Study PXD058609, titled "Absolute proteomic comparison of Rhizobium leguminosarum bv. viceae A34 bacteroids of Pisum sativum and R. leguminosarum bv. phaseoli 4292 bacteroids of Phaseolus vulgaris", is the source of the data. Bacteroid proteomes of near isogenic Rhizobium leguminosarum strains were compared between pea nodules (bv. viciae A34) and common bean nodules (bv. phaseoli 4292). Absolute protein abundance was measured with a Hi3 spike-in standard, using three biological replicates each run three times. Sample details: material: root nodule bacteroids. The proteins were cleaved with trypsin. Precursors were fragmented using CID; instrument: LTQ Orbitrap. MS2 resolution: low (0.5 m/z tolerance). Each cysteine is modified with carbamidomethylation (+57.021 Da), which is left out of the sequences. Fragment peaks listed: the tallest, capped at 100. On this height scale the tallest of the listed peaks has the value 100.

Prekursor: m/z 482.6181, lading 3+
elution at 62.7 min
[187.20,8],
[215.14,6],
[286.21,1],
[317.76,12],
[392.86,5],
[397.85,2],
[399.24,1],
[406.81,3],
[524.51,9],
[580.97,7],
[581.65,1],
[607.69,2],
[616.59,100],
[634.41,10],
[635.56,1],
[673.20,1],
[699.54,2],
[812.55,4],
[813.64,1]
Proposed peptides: {"TIAIGDKLPAATFK": "strong, 90%"}
Formula: C67H112N16O19; Theoretical neutral mass: 1444.8290 Da; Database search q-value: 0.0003; Measured neutral mass: 1444.832 Da; Residues whose order the peaks leave open: T1-I2, G5-K7, P9-K14
Explained peaks:
- 634.41: y6
- 317.76: y6^2
- 524.51: y10^2
- 580.97: y11^2
- 616.59: y12^2
- 215.14: b2
- 286.21: b3
- 699.54: b7
- 812.55: b8
- 406.81: b8^2
- 187.20: a2
- 635.56: y6 M+1
- 813.64: b8 M+1